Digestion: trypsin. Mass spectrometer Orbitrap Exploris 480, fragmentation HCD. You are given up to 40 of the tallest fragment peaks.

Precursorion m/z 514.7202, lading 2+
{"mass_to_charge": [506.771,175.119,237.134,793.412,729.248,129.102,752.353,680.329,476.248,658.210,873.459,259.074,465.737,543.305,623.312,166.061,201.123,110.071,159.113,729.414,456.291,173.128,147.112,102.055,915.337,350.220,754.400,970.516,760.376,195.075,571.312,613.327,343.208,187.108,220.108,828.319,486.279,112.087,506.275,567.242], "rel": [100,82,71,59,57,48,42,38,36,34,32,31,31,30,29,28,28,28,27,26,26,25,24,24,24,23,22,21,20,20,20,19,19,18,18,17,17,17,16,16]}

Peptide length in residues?
8 residues.

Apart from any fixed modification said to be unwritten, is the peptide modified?
Yes, this peptide carries oxidation on M2.

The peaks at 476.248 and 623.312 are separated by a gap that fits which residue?
Difference 147.064, in line with phenylalanine (F) (residue mass 147.068).

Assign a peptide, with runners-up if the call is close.
EM(+15.99)EFTEAR
Chance of being right: 99%

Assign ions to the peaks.
102.055 = a1, 112.087 = R-NH3 immonium, 175.119 = y1, 259.074 = b2-H2O, 476.248 = y4, 623.312 = y5, 752.353 = y6

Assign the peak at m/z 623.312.
At m/z 623.312: y5, corresponding to the last 5 residues (FTEAR), charge 1+.

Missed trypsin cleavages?
None.

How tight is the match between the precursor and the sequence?
A theoretical m/z of 514.7213 puts the error at -2.2 ppm.

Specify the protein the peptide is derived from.
Molybdenum cofactor biosynthesis protein (RL1950, Q1MHW7, Rhizobium johnstonii), residues 113 to 120; it is shared, with other genes numbering 18.